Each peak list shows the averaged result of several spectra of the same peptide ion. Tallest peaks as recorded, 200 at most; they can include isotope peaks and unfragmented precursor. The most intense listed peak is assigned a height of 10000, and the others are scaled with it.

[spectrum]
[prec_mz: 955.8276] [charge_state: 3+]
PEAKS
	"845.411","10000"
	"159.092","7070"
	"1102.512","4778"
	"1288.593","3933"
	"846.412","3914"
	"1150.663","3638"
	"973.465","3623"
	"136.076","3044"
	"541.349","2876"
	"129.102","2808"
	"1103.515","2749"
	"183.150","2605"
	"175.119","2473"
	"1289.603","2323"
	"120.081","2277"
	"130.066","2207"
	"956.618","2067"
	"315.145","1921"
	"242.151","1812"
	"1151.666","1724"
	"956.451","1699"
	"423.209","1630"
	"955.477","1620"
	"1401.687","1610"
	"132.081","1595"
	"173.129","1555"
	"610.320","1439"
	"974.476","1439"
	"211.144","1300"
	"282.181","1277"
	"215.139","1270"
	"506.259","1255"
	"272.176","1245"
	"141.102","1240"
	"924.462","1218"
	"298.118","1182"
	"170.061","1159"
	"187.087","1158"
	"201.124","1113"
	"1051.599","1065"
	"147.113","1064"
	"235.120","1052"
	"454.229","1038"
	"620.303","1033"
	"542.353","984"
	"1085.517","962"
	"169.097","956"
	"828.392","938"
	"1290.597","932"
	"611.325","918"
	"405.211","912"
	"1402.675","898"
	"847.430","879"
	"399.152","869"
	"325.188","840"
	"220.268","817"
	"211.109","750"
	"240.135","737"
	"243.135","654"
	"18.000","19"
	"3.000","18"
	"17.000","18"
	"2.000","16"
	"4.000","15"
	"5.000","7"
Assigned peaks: y7 (845.411) | immonium W (159.092) | y9 (1102.512) | y10 (1288.593) | y7 M+1 (846.412) | b11 (1150.663) | y8 (973.465) | b4 (541.349) | y9 M+1 (1103.515) | LP-CO internal (183.150) | y1 (175.119) | y10 M+1 (1289.603) | WQ internal (315.145) | QL internal (242.151) | b11 M+1 (1151.666) | y7(2+) (423.209) | y11 (1401.687) | y8 M+1 (974.476) | LP internal (211.144) | LPA internal (282.181) | y4 (506.259) | PA-CO internal (141.102) | b10 (1051.599) | PAGVE internal (454.229) | y5 (620.303) | b4 M+1 (542.353) | PA internal (169.097) | y7-NH3 (828.392) | y10 M+2 (1290.597) | y3 (405.211) | y11 M+1 (1402.675) | y7 M+2 (847.430) | PAGV internal (325.188)
Peptide call: KLWLPAGVEGVWQLWEQPQNTTER (0.99)
Share of listed intensity explained: 67%
Backbone bonds with an ion: 12 of 23
Source protein: 5'-3' exoribonuclease Rnm (rnm, P77766)
Stretches of unproven order: K1-L4, P5-G10, W12-Q13, P18-Q19, T22-E23

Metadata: Taxonomy: Escherichia coli. Fragmentation was carried out by HCD.